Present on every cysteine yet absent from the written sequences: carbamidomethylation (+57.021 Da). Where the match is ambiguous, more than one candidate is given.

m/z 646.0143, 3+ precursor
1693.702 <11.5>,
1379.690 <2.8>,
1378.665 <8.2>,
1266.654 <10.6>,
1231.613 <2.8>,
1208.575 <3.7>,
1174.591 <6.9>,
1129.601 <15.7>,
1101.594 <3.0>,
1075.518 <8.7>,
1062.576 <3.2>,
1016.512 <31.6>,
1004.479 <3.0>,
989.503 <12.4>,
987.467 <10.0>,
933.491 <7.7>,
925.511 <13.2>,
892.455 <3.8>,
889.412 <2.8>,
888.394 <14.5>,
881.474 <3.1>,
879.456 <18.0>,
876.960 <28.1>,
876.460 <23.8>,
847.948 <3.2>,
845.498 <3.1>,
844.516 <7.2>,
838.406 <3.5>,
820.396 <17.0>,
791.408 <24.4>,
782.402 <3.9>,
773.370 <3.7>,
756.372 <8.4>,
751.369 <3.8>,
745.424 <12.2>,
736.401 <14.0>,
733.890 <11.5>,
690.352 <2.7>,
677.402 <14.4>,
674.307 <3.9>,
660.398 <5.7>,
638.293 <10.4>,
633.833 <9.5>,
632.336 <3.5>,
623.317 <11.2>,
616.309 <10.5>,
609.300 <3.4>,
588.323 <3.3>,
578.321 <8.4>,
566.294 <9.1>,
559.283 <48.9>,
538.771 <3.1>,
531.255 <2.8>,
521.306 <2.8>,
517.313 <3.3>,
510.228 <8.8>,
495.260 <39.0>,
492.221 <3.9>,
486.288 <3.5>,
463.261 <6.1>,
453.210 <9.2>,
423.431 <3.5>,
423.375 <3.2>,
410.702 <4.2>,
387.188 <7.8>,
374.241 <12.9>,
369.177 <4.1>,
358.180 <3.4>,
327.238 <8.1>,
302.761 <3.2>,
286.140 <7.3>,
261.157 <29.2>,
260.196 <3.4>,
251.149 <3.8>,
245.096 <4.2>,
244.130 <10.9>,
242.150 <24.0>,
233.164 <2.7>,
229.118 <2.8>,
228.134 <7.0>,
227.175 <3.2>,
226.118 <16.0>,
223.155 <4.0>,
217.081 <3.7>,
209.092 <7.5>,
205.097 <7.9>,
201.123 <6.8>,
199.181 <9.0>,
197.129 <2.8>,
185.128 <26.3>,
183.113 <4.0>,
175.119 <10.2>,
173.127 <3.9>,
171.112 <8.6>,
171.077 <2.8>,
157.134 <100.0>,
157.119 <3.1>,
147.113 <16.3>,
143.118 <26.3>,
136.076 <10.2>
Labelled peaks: 147.113 (y1 +K); 261.157 (y2 +N); 374.241 (y3 +L); 521.306 (y4 +F); 578.321 (y5 +G); 677.402 (y6 +V); 879.456 (y8 +SD); 1016.512 (y9 +H); 1129.601 (y10 +L); 1266.654 (y11 +H); 633.833 (y11^2); 733.890 (y13^2 +TV); 791.408 (y14^2 +D); 847.948 (y15^2 +I); 876.460 (y16^2 +G); 185.128 (b2 +AL); 242.150 (b3 +G); 244.130 (y2-17); 782.402 (y14-18^2); 157.134 (a2); 286.140 (int. GID); 387.188 (int. GIDT); 453.210 (int. DTVH); 876.960 (y16^2+i)
Hits: {"ALGIDTVHLHSDVGFLNK": "99%"}
Mods: none
Cleavages seen: 14 of 17
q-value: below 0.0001
Taxon: Drosophila melanogaster
Measured neutral mass: 1935.021 Da
Order not fixed by the main ion series: A1-L2, T6-V7, S11-D12

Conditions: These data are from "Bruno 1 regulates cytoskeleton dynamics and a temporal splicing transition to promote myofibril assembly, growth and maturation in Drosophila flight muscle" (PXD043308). The biological material was derived from Drosophila melanogaster. enzyme=trypsin. Acquisition details: instrument Q Exactive HF, fragmentation HCD.